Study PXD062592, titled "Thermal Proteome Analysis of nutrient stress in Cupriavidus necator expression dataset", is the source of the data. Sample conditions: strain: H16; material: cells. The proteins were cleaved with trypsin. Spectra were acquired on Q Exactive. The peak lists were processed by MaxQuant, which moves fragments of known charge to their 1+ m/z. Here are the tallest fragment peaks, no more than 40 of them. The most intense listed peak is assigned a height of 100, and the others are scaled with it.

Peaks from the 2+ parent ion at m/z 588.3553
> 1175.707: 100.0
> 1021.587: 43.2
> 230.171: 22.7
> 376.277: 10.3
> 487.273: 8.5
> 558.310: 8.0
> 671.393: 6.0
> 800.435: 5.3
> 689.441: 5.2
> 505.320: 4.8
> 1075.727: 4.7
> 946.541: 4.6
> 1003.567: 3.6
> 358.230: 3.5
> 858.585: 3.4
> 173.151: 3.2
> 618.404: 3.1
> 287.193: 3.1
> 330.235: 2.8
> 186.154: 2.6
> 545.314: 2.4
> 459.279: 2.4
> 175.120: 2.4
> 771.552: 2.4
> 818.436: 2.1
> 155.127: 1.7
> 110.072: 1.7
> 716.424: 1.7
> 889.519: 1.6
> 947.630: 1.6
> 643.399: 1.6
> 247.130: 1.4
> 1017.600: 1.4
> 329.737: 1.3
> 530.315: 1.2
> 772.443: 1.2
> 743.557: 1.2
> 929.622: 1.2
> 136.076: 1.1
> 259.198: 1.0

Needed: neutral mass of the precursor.
1174.696 Da. Working: subtract the proton mass 1.00728 from the m/z, then multiply by 2.

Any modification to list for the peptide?
The answer is yes: a TMT 6/10/11-plex tag on the N-terminus and a TMT 6/10/11-plex tag on K7.

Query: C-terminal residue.
That is lysine (K).

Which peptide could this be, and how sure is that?
[+229.1629]-GAEALEK[+229.1629] - 99%

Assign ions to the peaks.
376.277	y1
505.320	y2
618.404	y3
689.441	y4
889.519	y6
287.193	b1
358.230	b2
487.273	b3
558.310	b4
671.393	b5
800.435	b6
259.198	a1
330.235	a2
459.279	a3
530.315	a4
643.399	a5
772.443	a6
1175.707	parent
230.171	cleaved tag